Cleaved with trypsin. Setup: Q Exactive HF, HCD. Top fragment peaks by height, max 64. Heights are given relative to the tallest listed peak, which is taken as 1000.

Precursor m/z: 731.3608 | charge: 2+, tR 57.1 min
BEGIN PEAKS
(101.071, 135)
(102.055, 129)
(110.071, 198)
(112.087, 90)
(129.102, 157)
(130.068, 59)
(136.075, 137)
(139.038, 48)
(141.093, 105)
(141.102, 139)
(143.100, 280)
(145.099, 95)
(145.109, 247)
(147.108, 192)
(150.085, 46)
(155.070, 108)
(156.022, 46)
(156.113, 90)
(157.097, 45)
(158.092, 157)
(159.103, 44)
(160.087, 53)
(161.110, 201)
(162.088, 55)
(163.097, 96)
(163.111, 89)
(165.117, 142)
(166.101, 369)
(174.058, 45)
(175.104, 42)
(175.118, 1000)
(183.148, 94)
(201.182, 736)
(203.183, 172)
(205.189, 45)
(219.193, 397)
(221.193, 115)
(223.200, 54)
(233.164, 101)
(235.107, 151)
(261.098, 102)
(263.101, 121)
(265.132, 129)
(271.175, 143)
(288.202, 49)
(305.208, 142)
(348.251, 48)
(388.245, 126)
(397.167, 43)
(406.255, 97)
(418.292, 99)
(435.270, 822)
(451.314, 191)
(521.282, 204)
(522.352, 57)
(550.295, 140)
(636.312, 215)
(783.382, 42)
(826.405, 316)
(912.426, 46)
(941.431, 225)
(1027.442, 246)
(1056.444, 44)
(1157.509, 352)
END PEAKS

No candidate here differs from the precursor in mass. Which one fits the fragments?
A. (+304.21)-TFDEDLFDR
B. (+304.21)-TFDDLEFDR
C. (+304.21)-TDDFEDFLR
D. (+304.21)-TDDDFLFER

C
Ion matches (b and y): 5 for A, 4 for B, 13 for C and 7 for D.

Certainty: 0.99
Assigned peaks:
m/z 175.118: y1
m/z 288.202: y2
m/z 435.270: y3
m/z 550.295: y4
m/z 826.405: y6
m/z 941.431: y7
m/z 1056.444: y8
m/z 406.255: b1
m/z 521.282: b2
m/z 636.312: b3
m/z 783.382: b4
m/z 912.426: b5
m/z 1027.442: b6
m/z 158.092: y1-NH3
m/z 271.175: y2-NH3
m/z 102.055: imm. E
m/z 112.087: imm. R-NH3